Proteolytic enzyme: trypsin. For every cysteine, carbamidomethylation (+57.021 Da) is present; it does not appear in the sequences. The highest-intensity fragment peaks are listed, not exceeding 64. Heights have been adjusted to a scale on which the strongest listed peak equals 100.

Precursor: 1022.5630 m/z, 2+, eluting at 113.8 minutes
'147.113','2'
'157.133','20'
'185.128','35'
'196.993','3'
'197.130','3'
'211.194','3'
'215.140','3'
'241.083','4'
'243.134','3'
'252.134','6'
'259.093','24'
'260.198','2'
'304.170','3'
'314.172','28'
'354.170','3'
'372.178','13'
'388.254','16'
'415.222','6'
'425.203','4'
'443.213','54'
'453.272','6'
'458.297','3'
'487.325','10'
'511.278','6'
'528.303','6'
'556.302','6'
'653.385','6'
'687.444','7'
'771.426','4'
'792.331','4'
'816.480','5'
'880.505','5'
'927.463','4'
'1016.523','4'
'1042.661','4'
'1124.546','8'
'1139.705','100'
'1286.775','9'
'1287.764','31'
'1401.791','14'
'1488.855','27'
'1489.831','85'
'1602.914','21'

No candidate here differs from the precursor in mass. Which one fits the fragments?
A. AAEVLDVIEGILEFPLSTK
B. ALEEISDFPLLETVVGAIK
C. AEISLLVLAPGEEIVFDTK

B, which is ALEEISDFPLLETVVGAIK. Matching b and y ions: 1 for A, 15 for B and 2 for C.

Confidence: near certain, 99%
Identified fragments:
1139.705 → y11
443.213 → b4
185.128 → b2
314.172 → b3
1488.855 → y14
259.093 → EE internal
157.133 → a2
388.254 → y4
1401.791 → y13
372.178 → LEE internal
487.325 → y5
1286.775 → y12
687.444 → y7
415.222 → a4
653.385 → PLLETV internal
453.272 → PLLE internal
528.303 → a5
556.302 → b5
816.480 → y8
1042.661 → y10
241.083 → EE-H2O internal
425.203 → b4-H2O
243.134 → LE internal
215.140 → LE-CO internal
260.198 → y2
147.113 → y1